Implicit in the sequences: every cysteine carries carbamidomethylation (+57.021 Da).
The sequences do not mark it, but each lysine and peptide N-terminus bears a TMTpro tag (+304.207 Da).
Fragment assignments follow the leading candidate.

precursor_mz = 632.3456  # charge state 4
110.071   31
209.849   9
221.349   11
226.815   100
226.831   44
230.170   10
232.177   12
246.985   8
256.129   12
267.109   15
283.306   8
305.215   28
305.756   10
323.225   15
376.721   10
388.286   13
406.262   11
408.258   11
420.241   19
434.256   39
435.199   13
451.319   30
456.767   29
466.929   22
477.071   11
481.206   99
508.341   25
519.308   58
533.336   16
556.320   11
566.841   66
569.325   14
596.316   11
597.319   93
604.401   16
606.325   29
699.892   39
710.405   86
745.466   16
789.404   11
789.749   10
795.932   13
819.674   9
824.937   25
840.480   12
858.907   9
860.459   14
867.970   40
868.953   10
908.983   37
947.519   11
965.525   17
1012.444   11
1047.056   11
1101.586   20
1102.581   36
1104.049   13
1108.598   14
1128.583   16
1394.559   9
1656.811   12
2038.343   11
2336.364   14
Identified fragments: y5 (556.320), y8^2 +GSK (566.841), y10^2 +HE (699.892), y10^3 (466.929), y12^2 +SY (824.937), y13^2 +A (860.459), y14^2 +P (908.983), y14^3 (606.325), y16^2 +YL (1047.056), b1 +E (434.256), b2 +Y (597.319), b3 +L (710.405), b6 +PAS (965.525), b7 +Y (1128.583), b6-H2O (947.519), a1 (406.262), a2 (569.325), internal PAS (256.129), imm(H) (110.071), intact tag (305.215)
Proposed peptide: EYLPASYHEGSKNPVAR
Probability: 99%
Molecular formula: C101[13C]14H178N26[15N]4O33; Bond coverage: 9 of 16; Precursor neutral mass: 2525.353 Da; Order not shown by the fragments: H8-E9, G10-K12, N13-R17

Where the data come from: Enzymatic digestion was performed using trypsin. MS/MS acquired on Orbitrap Fusion Lumos.